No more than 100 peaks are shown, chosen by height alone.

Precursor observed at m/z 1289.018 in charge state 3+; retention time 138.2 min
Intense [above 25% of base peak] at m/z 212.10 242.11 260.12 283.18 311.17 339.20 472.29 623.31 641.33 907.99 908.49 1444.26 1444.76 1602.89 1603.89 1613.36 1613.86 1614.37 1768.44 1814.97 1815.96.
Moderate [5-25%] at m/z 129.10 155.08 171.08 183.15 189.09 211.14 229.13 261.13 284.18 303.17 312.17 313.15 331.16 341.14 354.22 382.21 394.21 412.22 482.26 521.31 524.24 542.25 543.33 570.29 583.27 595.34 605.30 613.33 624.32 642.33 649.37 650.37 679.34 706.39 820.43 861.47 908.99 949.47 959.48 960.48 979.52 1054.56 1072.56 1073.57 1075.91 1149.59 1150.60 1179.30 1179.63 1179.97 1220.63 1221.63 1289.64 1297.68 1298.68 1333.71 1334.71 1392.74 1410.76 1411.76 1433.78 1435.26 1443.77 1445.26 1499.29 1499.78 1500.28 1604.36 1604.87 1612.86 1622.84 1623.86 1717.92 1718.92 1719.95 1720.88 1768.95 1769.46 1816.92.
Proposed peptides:
1) TSAAPGGVPLQPQDLEFTKLPN(deam)GLVIASLENYAPLSR [98%]
Formula: C174H278N44O55
Measured neutral mass: 3864.032 Da
Residues the ladder does not order: T1-S2, P5-G7, P9-Q11, P12-L20, G23-V25, S28-L29, P34-R37
Identified fragments:
472.29 → y4
543.33 → y5 +A
706.39 → y6 +Y
820.43 → y7 +N
949.47 → y8 +E
1149.59 → y10 +SL
1220.63 → y11 +A
1333.71 → y12 +I
1602.89 → y15 +GLV
1717.92 → y16 +N(deam)
1814.97 → y17 +P
907.99 → y17^2+
1443.77 → y26^2+
1612.86 → y29^2+ +PLQ
189.09 → b2 +TS
260.12 → b3 +A
331.16 → b4 +A
542.25 → b7 +PGG
641.33 → b8 +V
979.52 → b11 +PLQ
1435.26 → y26-NH3^2+
1499.29 → y27-NH3^2+
1604.36 → y29-NH3^2+
171.08 → b2-H2O
242.11 → b3-H2O
313.15 → b4-H2O
524.24 → b7-H2O
623.31 → b8-H2O
303.17 → a4
613.33 → a8
155.08 → PG internal
183.15 → PL-CO internal
211.14 → PL internal
212.10 → PGG internal
311.17 → PGGV internal
339.20 → PLQ internal
341.14 → PQD internal
482.26 → PN(deam)GLV internal
521.31 → PGGVPL internal
583.27 → PQDLE internal
595.34 → PN(deam)GLVI internal
679.34 → PLQPQD internal
261.13 → b3 iso1
312.17 → PGGV internal iso1
624.32 → b8-H2O iso1
642.33 → b8 iso1
908.49 → y17^2+ iso1
908.99 → y17^2+ iso2
1150.60 → y10 iso1
1221.63 → y11 iso1
1334.71 → y12 iso1
1444.26 → y26^2+ iso1
1444.76 → y26^2+ iso2
1445.26 → y26^2+ iso3
1499.78 → y27-NH3^2+ iso1
1500.28 → y27-NH3^2+ iso2
1603.89 → y15 iso1
1604.87 → y29-NH3^2+ iso1
1718.92 → y16 iso1

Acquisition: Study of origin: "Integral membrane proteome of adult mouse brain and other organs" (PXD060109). This sample is of Mus musculus origin. Sample details: genotype: wild type; material: heart; extract: integral membrane fraction (carbonate-extracted); time: adult. The sample was digested using trypsin.